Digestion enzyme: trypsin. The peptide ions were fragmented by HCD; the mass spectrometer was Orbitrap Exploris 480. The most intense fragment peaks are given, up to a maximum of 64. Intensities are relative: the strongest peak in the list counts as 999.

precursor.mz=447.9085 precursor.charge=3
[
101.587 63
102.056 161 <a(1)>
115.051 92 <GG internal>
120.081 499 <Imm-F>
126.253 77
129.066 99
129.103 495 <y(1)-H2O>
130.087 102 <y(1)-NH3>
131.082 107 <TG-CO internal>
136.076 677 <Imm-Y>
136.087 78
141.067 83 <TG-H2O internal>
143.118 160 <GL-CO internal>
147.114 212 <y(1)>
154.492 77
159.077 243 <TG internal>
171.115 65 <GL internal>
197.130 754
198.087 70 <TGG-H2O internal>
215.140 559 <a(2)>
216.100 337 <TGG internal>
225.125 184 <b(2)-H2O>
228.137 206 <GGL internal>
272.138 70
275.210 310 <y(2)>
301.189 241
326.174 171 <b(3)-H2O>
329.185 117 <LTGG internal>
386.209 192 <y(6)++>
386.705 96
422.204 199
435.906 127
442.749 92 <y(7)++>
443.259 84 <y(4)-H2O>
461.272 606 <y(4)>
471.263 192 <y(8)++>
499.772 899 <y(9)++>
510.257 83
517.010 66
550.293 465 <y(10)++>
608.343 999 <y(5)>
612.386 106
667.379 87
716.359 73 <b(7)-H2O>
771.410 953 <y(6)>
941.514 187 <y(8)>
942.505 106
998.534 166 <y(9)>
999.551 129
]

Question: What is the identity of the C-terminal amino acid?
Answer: Lysine, symbol K.

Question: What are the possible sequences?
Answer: ELTGGLYFGEKK, 0.99